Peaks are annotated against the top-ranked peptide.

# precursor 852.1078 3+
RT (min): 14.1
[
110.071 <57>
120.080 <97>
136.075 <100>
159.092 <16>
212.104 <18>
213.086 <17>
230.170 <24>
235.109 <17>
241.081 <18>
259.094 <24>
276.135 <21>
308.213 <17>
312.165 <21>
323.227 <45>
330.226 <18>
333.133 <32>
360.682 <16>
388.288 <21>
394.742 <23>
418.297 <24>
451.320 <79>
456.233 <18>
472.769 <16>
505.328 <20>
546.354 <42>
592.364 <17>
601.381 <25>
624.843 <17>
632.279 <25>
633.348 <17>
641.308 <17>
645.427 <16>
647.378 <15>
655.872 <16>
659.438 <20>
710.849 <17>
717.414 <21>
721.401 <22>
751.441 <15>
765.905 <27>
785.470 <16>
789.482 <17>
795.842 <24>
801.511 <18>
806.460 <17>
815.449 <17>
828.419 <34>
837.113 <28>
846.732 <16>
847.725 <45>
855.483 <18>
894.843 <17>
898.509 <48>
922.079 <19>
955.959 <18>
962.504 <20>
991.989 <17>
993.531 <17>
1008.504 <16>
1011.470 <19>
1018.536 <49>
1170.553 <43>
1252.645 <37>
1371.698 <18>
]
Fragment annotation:
mz,ion
451.32,y_1
751.44,y_3
898.51,y_4
418.30,b_1
546.35,b_2
659.44,b_3
1018.54,b_6
1252.65,b_8
120.08,imm. F
136.08,imm. Y
159.09,imm. W
Ranking:
- (tmtpro)-LQLEDDYAFQEFNWK(tmtpro): 99%
Modified residues: a TMTpro tag on the N-terminus and a TMTpro tag on K15; Theoretical neutral mass: 2553.3037 Da; Precursor error: -0.8 ppm; Bonds covered: 8 of 14; Source protein: Spectrin alpha chain, erythrocytic 1 (SPTA1, P02549); Residues: 1922-1936; Measured neutral mass: 2553.302 Da

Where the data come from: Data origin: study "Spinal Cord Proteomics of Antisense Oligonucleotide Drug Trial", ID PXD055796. The analysed material came from Homo sapiens. The sample: run type: fraction series; material: spinal cord tissue; extract: high-pH reversed-phase peptide fraction; fraction: 86. Digestion was done with trypsin. Instrument: Orbitrap Astral, HCD.